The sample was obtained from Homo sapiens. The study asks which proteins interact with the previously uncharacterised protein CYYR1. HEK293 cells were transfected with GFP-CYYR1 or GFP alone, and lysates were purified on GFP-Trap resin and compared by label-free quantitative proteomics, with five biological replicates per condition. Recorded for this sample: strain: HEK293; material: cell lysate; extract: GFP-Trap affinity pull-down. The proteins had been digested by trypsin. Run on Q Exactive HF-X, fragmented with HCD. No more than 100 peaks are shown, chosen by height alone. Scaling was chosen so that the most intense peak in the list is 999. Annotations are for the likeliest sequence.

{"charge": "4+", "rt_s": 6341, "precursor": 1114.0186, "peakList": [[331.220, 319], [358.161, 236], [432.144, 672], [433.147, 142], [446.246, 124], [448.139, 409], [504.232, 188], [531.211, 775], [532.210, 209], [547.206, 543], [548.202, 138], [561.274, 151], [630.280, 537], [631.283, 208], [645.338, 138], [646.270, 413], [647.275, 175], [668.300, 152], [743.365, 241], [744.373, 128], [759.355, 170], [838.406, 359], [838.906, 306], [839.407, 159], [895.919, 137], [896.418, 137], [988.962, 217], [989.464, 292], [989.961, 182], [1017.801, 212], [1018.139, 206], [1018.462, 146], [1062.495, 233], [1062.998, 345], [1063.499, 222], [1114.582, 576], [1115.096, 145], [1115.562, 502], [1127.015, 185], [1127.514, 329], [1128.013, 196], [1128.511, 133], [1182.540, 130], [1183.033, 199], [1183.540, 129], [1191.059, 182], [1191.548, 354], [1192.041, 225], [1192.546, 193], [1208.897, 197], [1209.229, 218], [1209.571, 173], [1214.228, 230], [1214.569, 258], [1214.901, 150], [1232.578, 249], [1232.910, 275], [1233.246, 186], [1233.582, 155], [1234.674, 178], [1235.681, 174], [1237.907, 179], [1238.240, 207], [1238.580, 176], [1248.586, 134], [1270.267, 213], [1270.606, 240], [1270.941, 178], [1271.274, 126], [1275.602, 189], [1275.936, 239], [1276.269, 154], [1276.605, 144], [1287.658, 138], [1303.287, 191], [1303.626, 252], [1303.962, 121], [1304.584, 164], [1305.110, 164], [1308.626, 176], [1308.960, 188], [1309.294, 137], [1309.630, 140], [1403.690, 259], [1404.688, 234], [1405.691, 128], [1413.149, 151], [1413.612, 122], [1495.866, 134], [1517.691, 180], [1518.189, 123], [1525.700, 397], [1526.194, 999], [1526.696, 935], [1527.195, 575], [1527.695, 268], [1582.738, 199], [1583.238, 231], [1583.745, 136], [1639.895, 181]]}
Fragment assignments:
331.220 → y2
358.161 → internal EEV
446.246 → y3
448.139 → b3
504.232 → y8^2
547.206 → b4
561.274 → y4
646.270 → b5
647.275 → b5 M+1
668.300 → y12^2
759.355 → b6
838.406 → y15^2
838.906 → y15^2 M+1
839.407 → y15^2 M+2
895.919 → y16^2
896.418 → y16^2 M+1
988.962 → y17^2
989.464 → y17^2 M+1
989.961 → y17^2 M+2
1062.495 → y18^2
1062.998 → y18^2 M+1
1063.499 → y18^2 M+2
1127.015 → y19^2
1127.514 → y19^2 M+1
1128.013 → y19^2 M+2
1128.511 → y19^2 M+3
1182.540 → y20-NH3^2
1183.033 → y20-NH3^2 M+1
1183.540 → y20-NH3^2 M+2
1191.059 → y20^2
1403.690 → b13
1404.688 → b13 M+1
1405.691 → b13 M+2
1525.700 → y26^2
1526.194 → y26^2 M+1
1526.696 → y26^2 M+2
1527.195 → y26^2 M+3
Top candidate: (ac)-M(ox)EEVVIAGMSGKLPESENLQEFWDNLIGGVDMVTDDDRR 90%; or (ac)-MEEVVIAGM(ox)SGKLPESENLQEFWDNLIGGVDMVTDDDRR 10%
These differ only in where the modification sits.
Modifications: acetylation on the N-terminus and oxidation on M1; Theoretical neutral mass: 4452.0560 Da; Precursor error: -2.4 ppm; Intensity explained: 43%; Bonds covered: 16 of 38; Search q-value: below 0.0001; Protein match: Fatty acid synthase (FASN, P49327); Observed mass: 4452.045 Da; Stretches of unproven order: M1-E3, A7-L13, P14-L19, N25-I27, G28-D31, M32-D35